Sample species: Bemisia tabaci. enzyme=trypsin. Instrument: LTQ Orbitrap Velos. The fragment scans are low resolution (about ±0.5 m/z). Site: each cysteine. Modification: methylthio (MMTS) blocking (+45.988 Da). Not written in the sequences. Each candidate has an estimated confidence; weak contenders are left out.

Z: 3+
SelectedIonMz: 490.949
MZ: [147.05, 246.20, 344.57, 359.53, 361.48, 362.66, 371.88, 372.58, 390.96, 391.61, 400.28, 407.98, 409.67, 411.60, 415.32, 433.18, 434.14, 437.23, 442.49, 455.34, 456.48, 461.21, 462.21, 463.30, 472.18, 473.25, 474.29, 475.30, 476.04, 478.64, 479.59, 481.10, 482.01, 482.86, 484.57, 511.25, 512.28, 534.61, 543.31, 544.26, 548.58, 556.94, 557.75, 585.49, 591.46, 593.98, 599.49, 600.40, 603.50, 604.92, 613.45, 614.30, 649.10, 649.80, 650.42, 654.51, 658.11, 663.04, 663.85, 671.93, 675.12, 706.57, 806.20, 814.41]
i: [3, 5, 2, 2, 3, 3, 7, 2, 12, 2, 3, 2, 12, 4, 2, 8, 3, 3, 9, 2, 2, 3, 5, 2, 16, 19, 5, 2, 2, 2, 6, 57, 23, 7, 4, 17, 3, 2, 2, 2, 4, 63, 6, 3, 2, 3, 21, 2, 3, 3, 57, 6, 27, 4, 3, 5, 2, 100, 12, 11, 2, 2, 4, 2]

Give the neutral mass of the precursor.
1469.825 Da, calculated as (m/z − 1.00728) × 3.

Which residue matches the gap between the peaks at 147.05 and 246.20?
Difference 99.15, in line with valine (V) (residue mass 99.07).

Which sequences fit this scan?
* RQPEGPRPGHIVK [very high]

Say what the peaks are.
y1 = 147.05; y2 = 246.20; b11^3 = 409.67; b12^3 = 442.49; y9^2 = 481.10; b4 = 511.25; b4 isotope = 512.28; b10^2 = 556.94; y11^2 = 593.98; b11^2 = 613.45; y12-18^2 = 649.10; y6 = 650.42; b12^2 = 663.04

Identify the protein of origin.
Large ribosomal subunit protein eL21 (BEMITA_LOCUS7873, A0A9P0AAD5), residues 133 to 145.

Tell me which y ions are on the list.
y1, y2, y6, y9 and y11.

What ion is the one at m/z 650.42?
Ion y6 is the peak at m/z 650.42: the last 6 residues (PGHIVK), charge 1+.

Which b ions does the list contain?
b4, b10, b11 and b12.